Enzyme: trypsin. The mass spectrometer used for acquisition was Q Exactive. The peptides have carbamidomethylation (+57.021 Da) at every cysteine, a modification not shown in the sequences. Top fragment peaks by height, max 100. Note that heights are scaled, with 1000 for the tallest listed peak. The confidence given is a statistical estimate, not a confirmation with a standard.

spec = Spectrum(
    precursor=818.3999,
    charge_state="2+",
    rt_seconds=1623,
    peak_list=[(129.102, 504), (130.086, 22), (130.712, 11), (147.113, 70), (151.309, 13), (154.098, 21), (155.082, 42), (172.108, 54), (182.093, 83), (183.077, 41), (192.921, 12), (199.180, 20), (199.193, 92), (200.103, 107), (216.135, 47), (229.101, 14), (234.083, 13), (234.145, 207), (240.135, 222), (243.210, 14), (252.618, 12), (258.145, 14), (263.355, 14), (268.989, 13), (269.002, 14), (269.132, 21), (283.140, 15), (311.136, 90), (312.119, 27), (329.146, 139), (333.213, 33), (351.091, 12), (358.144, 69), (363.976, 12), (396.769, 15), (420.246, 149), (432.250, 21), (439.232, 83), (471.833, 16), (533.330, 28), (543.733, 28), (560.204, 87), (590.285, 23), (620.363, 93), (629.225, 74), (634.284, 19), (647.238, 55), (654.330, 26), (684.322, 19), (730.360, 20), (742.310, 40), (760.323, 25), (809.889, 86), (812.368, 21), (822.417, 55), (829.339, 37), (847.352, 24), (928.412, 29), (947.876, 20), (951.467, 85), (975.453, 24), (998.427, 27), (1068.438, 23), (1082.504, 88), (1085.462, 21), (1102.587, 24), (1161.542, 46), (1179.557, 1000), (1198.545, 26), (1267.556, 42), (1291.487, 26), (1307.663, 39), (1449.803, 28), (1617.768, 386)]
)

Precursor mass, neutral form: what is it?
With 1.00728 as the proton mass, (m/z − 1.00728) × 2 = 1634.785 Da.

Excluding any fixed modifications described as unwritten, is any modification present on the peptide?
Negative.

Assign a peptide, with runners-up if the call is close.
  QAEKPMESDSISVSK (0.99)

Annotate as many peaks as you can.
y1-H2O 129.102
y1-NH3 130.086
y1 147.113
a2 172.108
b2-H2O 182.093
b2-NH3 183.077
b2 200.103
y2-H2O 216.135
internal PM 229.101
y2 234.145
internal EK-H2O 240.135
internal EK 258.145
b3-H2O 311.136
b3-NH3 312.119
b3 329.146
y3 333.213
internal PME 358.144
y4 420.246
b4-H2O 439.232
y5 533.330
internal PMESD 560.204
y11²⁺ 590.285
y6 620.363
internal PMESDS 647.238
y12²⁺ 654.330
p-NH3²⁺ 809.889
y8 822.417
y9 951.467
b9-H2O 998.427
y10 1082.504
b10-H2O 1085.462
y11-H2O 1161.542
y11 1179.557
b11-H2O 1198.545
y12 1307.663

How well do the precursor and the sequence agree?
Calculated m/z 818.3984 implies an error of +1.9 ppm.

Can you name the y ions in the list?
y1, y2, y3, y4, y5, y6, y8, y9, y10, y11 and y12.